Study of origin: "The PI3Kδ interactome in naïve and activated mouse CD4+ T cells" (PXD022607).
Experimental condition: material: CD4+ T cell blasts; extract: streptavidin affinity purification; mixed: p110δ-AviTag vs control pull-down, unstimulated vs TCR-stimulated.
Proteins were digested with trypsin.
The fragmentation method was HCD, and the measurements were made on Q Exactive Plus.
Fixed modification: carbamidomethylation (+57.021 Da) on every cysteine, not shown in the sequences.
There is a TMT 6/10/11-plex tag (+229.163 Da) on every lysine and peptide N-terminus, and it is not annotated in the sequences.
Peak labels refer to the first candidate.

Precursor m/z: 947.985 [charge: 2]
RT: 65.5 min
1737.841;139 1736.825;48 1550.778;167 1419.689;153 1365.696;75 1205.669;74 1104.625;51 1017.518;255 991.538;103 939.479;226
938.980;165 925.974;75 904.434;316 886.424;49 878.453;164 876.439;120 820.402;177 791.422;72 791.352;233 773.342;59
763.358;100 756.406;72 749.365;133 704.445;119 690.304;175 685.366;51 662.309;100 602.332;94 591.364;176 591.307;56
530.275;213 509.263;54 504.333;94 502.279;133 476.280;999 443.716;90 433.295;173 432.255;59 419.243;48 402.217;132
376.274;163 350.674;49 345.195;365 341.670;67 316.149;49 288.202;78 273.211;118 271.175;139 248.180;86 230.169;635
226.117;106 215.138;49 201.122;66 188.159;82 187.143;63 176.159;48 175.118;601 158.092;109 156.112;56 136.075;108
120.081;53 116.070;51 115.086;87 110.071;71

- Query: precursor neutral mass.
  Neutral mass = 2 × (m/z − 1.00728) = 1893.955 Da.

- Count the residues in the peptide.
  Length: 15 residues.

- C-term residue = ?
  Arginine (R).

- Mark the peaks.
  {"y1": 175.12, "y2": 288.20, "y4": 476.28, "y5": 591.31, "y7": 791.42, "y8": 878.45, "y9": 991.54, "y10": 1104.63, "y11": 1205.67, "y12": 1365.70, "y14": 1550.78, "b1": 345.20, "b2": 402.22, "b3": 530.28, "b4": 690.30, "b5": 791.35, "b6": 904.43, "b7": 1017.52, "b11": 1419.69, "y1-NH3": 158.09, "y2-NH3": 271.18, "b5-H2O": 773.34, "b6-H2O": 886.42, "a3": 502.28, "a4": 662.31, "a5": 763.36, "a6": 876.44, "precursor-H2O 2+": 938.98, "precursor-NH3 2+": 939.48, "internal TL-CO": 187.14, "internal IS": 201.12, "internal TL": 215.14, "internal SLD": 316.15, "cleaved tag": 230.17}

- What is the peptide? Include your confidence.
  DGQCTLISSLDSTLR
Match probability: 99%
Not ruled out: none close